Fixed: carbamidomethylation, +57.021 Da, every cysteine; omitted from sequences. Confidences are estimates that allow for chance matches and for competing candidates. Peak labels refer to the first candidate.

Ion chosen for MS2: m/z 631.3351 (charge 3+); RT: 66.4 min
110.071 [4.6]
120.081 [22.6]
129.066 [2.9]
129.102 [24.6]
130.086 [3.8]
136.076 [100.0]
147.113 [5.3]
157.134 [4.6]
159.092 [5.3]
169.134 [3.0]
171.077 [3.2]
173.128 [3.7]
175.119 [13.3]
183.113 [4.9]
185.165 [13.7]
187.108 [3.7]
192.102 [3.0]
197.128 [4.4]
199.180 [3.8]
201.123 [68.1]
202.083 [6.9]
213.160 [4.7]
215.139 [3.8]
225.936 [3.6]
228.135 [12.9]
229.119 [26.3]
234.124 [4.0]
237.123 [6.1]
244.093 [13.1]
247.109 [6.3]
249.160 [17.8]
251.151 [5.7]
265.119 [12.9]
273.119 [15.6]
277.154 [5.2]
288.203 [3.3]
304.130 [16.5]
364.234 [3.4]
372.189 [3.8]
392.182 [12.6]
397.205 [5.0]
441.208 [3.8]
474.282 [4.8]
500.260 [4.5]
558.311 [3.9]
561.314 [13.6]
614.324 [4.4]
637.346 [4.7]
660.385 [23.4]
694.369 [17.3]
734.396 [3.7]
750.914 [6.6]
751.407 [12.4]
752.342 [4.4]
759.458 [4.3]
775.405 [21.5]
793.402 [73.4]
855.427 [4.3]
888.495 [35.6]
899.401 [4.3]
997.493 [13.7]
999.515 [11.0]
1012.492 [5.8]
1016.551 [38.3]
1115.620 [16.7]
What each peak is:
y1 +K: 147.113
y4 +GNR: 474.282
y5 +S: 561.314
y6 +V: 660.385
y7 +D: 775.405
y8 +I: 888.495
y9 +Q: 1016.551
y10 +V: 1115.620
y10++: 558.311
y12++ +SA: 637.346
y13++ +N: 694.369
y14++ +I: 750.914
b2 +DL: 229.119
b3 +Y: 392.182
y1-H2O: 129.102
y1-NH3: 130.086
y9-NH3: 999.515
y9-NH3++: 500.260
a2: 201.123
int VS: 187.108
int NS: 202.083
int IN: 228.135
int LY-CO: 249.160
int NSA: 273.119
int LY: 277.154
int NSAV: 372.189
imm(Y): 136.076
Best candidate: DLYINSAVQIDVSGNRK [0.99]
Modified residues: none
Elemental formula: C81H134N24O28
Precursor mass error: +1.9 ppm
Backbone bonds with an ion: 12 of 16
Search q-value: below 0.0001
Measured neutral mass: 1890.983 Da
Residues the ladder does not order: D1-L2, S6-A7, G14-R16

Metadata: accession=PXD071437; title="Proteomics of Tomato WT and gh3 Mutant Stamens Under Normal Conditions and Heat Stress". The analysed material came from Solanum lycopersicum. The peptides result from digestion with trypsin. What were the spectra measured on? Q Exactive.